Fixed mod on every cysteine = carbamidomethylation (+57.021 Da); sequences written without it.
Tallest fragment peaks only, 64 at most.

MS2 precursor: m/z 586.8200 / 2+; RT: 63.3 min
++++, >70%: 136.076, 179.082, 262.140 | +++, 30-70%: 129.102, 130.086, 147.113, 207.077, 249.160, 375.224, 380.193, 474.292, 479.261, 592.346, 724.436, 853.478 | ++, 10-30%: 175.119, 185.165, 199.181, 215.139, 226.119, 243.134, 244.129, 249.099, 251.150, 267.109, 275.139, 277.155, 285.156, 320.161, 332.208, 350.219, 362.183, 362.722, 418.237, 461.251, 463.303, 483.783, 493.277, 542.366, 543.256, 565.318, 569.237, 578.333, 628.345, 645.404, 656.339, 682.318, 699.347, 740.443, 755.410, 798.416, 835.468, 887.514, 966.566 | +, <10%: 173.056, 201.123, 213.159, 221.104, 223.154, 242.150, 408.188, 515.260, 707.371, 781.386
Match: (+43.01)-YLEHLVIDK
How sure: firm
Not ruled out: n/a
Modifications: carbamylation on the N-terminus
Elemental formula: C54H85N13O16
Calculated monoisotopic mass: 1171.6237 Da
Error: +1.5 ppm
Intensity explained: 70%
Backbone bonds with an ion: 7 of 8
From protein: Transforming growth factor-beta receptor-associated protein 1 (TGFBRAP1, Q8WUH2)
Species: Homo sapiens
Order not shown by the fragments: H4-L5
Fragment ions: 147.11 -> y1; 262.14 -> y2; 375.22 -> y3; 474.29 -> y4; 724.44 -> y6; 362.72 -> y6++; 853.48 -> y7; 966.57 -> y8; 483.78 -> y8++; 207.08 -> b1; 320.16 -> b2; 699.35 -> b5; 798.42 -> b6; 129.10 -> y1-H2O; 130.09 -> y1-NH3; 244.13 -> y2-H2O; 835.47 -> y7-H2O; 418.24 -> y7-H2O++; 179.08 -> a1; 185.17 -> internal LV-CO; 213.16 -> internal LV; 215.14 -> internal LE-CO; 223.15 -> internal HL-CO; 243.13 -> internal LE; 249.10 -> internal EH-H2O; 251.15 -> internal HL; 267.11 -> internal EH; 350.22 -> internal HLV; 362.18 -> internal LEH-H2O; 380.19 -> internal LEH; 463.30 -> internal HLVI; 479.26 -> internal EHLV; 493.28 -> internal LEHL; 136.08 -> immonium Y

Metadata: This sample is of Homo sapiens origin. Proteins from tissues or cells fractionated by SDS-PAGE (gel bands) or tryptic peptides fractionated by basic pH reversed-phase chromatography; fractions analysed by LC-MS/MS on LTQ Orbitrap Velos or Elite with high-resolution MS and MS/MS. Sample details: clinical group: histologically normal; time: adult; material: CD4+ T cells; extract: basic reversed-phase peptide fractionation; method: basic reversed-phase fractionation, LTQ Orbitrap Elite; fraction: 12. Digestion of the proteins employed trypsin. Acquired with HCD fragmentation.